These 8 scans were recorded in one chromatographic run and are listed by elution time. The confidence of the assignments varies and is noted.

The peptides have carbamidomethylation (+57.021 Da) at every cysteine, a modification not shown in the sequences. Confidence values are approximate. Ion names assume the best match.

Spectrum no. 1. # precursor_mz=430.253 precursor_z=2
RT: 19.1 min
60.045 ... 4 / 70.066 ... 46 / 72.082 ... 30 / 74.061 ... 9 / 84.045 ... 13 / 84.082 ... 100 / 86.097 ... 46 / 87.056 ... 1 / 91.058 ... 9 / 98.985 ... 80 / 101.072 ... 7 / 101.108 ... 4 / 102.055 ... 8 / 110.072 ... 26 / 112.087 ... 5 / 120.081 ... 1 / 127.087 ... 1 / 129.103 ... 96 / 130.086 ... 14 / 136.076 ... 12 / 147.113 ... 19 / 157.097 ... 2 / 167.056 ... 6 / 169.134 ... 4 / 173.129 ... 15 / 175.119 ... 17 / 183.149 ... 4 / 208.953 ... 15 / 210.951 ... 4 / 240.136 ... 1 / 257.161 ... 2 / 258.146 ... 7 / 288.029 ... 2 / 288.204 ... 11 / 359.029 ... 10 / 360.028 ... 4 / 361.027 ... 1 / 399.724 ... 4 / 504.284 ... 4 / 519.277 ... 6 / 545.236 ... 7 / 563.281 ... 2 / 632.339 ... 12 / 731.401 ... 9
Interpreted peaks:
mz,ion
84.082,imm K-NH3
86.097,imm L/I
72.082,imm V
175.119,y1
84.045,imm E-H2O
632.339,y5
288.204,y2
731.401,y6
102.055,imm E
101.072,imm Q
112.087,imm R-NH3
101.108,a1
60.045,imm S
504.284,y4
Sequence: KVQSEIR (fairly confident, 85%)
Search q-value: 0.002
Measured neutral mass: 858.491 Da

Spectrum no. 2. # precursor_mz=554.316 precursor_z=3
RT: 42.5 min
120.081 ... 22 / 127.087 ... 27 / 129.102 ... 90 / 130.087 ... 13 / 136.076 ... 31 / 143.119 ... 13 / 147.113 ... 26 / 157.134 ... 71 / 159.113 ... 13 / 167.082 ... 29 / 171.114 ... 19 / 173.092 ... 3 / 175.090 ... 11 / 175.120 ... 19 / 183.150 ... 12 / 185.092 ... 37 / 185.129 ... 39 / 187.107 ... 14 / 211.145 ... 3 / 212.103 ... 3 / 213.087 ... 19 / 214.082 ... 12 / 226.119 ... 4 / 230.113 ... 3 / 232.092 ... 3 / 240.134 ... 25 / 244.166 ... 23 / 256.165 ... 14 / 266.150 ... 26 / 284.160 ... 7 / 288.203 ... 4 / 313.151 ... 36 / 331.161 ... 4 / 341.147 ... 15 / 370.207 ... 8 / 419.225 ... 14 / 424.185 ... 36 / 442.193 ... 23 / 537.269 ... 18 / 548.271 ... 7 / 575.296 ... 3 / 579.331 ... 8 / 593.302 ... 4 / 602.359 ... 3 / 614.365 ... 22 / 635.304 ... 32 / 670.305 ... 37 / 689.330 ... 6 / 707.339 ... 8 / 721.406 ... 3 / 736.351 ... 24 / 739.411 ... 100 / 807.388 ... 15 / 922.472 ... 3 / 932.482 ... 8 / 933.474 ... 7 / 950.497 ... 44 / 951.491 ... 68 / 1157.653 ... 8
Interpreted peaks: nothing assigned
Sequence: not identified
Measured neutral mass: 1659.926 Da

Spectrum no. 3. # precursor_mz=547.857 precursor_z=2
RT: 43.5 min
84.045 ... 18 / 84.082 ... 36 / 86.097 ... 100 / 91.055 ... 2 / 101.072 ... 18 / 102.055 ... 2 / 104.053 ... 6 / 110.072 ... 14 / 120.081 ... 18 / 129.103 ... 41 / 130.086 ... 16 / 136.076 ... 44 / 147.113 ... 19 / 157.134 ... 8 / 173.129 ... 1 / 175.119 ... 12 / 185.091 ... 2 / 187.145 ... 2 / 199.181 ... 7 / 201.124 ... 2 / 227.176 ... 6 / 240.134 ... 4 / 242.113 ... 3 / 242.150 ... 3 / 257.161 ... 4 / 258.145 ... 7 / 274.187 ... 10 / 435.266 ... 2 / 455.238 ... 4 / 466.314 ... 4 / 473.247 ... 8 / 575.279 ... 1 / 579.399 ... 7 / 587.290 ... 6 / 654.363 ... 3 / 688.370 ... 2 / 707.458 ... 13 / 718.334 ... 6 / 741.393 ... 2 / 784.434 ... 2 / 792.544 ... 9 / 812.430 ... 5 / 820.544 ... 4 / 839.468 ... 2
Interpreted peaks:
mz,ion
86.097,imm L/I
129.103,y1-H2O
84.082,imm K-NH3
147.113,y1
84.045,imm Q-NH3
101.072,imm Q
130.086,y1-NH3
707.458,b6
792.544,a7
579.399,b5
258.145,y2-NH3
820.544,b7
466.314,b4
257.161,y2-H2O
Sequence: RPLVLQLQK (fairly confident, 90%)
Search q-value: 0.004
Measured neutral mass: 1093.699 Da

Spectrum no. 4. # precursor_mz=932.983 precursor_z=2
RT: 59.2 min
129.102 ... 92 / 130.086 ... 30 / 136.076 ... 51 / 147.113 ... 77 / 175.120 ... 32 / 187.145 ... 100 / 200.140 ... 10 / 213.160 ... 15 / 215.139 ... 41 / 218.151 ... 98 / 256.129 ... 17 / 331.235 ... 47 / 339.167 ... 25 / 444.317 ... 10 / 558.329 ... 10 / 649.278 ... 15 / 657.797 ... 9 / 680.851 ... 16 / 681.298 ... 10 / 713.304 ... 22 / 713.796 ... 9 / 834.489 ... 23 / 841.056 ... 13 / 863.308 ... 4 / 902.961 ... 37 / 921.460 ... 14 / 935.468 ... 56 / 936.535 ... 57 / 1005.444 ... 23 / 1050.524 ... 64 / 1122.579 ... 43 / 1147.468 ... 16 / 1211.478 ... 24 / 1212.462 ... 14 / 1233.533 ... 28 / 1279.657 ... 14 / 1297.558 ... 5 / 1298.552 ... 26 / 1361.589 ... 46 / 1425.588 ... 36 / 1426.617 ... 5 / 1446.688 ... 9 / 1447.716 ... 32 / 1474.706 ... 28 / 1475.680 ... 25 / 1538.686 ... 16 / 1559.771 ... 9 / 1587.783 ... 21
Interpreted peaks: nothing assigned
Sequence: not identified
Measured neutral mass: 1863.951 Da

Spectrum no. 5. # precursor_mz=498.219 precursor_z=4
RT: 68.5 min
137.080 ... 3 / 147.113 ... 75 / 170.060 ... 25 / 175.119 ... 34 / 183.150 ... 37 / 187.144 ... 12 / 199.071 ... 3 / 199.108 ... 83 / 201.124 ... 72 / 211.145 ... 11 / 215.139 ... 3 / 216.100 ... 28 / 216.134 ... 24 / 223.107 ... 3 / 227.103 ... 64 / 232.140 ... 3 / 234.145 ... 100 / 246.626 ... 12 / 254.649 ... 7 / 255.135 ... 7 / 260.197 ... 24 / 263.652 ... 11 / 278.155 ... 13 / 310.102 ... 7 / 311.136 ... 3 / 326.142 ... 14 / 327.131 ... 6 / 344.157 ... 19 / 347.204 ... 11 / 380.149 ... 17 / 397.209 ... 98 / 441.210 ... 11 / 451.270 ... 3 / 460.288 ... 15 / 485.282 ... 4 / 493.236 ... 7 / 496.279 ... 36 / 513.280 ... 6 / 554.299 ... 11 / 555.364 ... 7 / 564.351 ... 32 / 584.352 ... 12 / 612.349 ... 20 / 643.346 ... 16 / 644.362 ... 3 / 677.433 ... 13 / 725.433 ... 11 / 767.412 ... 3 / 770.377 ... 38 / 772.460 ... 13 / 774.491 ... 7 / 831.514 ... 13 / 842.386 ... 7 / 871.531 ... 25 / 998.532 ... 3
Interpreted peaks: nothing assigned
Sequence: not identified
Measured neutral mass: 1988.847 Da

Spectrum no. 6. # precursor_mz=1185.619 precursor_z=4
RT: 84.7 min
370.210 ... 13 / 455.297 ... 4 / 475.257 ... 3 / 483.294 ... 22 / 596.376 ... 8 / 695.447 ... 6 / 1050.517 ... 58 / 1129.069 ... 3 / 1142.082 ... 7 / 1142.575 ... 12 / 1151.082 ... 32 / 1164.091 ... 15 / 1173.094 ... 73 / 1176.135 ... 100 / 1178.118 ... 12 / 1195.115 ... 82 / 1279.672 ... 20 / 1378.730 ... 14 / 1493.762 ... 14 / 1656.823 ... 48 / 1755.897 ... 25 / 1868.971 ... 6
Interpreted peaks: nothing assigned
Sequence: not identified
Measured neutral mass: 4738.447 Da

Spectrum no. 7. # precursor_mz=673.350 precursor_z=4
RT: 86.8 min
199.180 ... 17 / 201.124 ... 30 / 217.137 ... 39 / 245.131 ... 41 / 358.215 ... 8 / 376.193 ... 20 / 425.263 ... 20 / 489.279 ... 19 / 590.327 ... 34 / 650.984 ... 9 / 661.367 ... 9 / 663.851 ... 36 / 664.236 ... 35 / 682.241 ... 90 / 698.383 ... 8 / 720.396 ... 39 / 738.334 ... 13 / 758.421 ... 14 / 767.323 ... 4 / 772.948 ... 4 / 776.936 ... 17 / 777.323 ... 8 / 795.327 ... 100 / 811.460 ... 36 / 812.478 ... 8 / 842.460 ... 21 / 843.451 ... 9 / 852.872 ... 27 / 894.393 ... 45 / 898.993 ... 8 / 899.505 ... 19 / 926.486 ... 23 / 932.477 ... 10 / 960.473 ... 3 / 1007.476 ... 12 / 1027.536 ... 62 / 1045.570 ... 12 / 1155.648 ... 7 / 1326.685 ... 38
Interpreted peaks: nothing assigned
Sequence: no reliable match
Measured neutral mass: 2689.371 Da

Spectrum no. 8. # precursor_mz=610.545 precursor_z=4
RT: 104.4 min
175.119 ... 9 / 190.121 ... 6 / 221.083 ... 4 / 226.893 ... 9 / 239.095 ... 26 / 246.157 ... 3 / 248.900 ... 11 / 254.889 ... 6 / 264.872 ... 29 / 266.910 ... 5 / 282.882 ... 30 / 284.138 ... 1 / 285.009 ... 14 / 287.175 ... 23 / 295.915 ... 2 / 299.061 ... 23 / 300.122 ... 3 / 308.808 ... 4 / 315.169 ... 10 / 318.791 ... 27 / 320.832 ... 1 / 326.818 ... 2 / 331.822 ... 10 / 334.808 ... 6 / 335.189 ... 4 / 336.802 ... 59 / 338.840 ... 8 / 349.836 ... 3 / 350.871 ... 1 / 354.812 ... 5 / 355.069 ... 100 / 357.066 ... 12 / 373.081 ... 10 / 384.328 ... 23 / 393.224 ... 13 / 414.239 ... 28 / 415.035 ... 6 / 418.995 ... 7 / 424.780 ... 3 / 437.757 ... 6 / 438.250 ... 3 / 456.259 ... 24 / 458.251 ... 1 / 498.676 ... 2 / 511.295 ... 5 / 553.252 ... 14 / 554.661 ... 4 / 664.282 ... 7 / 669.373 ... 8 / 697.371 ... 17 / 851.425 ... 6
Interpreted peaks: nothing assigned
Sequence: no confident match
Measured neutral mass: 2438.151 Da

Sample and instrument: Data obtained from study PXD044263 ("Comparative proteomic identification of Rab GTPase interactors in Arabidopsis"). Organism: Arabidopsis thaliana. Sample conditions: strain: Col-0; material: roots; treatment: naphthyl acetic acid; dose: 5 µM; time: 3 days after treatment (17 days growth); medium: 0.3x Murashige and Skoog, 1% sucrose, liquid; extract: anti-GFP co-immunoprecipitation of crosslinked microsomes. Proteolytic enzyme: trypsin. Spectra from Q Exactive.